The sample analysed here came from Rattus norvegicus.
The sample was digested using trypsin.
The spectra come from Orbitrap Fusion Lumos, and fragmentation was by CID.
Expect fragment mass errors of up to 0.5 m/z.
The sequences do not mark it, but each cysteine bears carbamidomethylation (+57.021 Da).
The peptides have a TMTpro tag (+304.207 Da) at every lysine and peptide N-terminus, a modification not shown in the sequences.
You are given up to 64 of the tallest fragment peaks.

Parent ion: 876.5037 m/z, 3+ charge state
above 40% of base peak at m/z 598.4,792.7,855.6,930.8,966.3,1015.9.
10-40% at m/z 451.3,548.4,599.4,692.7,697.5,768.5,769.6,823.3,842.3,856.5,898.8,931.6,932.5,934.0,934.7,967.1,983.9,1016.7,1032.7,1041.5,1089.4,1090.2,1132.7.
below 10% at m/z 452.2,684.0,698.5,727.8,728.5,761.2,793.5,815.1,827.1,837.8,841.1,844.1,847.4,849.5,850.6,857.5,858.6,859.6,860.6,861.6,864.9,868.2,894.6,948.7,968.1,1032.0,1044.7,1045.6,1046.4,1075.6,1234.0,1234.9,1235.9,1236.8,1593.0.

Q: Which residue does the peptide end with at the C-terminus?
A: Lysine (K)

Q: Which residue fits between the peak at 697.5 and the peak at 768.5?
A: The gap amounts to 71.0; the matching residue is alanine (A) at residue mass 71.0.

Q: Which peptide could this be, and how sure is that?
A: M[+15.9949]KQELEAEYLAVFK, 0.99

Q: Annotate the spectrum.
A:
ion	m/z
b11^2	966.3
b12^2	1015.9
y2	598.4
b10^2	930.8
b8^2	792.7
y3	697.5
b13^2	1089.4
y1	451.3
y4	768.5
y2 isotope	599.4
y4 isotope	769.6
b6^2	692.7
y3 isotope	698.5
b9-H2O^2	864.9
y6	1044.7
b7^2	727.8

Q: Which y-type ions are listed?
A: y1, y2, y3, y4 and y6.

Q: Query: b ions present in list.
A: b6, b7, b8, b10, b11, b12 and b13.